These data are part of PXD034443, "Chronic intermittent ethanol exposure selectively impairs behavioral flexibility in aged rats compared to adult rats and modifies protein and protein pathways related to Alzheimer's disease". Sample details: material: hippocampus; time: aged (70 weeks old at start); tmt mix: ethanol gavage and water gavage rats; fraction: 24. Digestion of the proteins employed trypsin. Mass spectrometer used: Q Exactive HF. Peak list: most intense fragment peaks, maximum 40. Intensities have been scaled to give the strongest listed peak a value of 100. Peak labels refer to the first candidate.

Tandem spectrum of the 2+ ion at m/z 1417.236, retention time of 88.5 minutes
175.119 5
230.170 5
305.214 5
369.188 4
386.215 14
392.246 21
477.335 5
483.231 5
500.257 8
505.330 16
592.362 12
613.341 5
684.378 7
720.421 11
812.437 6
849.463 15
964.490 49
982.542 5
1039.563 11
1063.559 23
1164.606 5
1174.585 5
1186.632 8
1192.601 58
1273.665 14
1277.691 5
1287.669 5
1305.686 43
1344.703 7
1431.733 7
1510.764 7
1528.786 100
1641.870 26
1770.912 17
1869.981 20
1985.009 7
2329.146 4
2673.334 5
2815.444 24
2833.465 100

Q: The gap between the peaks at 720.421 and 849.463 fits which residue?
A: Subtraction gives 129.042, which matches the residue mass of glutamate (E) (129.043).

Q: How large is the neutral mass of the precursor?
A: Using (m/z − 1.00728) × 2, the mass is 2832.457 Da.

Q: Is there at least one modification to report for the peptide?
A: Yes, specifically a TMTpro tag on the N-terminus.

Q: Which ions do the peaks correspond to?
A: [(175.119, "y1"), (386.215, "y3"), (500.257, "y4"), (613.341, "y5"), (684.378, "y6"), (812.437, "y7"), (982.542, "y9"), (1039.563, "y10"), (1186.632, "y11"), (1273.665, "y12"), (1344.703, "y13"), (1431.733, "y14"), (1528.786, "y15"), (1641.870, "y16"), (1770.912, "y17"), (1869.981, "y18"), (1985.009, "y19"), (2329.146, "y22"), (392.246, "b1"), (505.330, "b2"), (592.362, "b3"), (720.421, "b4"), (849.463, "b5"), (964.490, "b6"), (1063.559, "b7"), (1192.601, "b8"), (1305.686, "b9"), (369.188, "y3-NH3"), (483.231, "y4-NH3"), (1510.764, "y15-H2O"), (1174.585, "b8-H2O"), (1287.669, "b9-H2O"), (477.335, "a2"), (1164.606, "a8"), (1277.691, "a9"), (2833.465, "p"), (305.214, "intact tag")]

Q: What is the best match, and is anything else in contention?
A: (tmtpro)-SISQEDVELPSASFGGLQALNPNR
Certainty: very high, 99%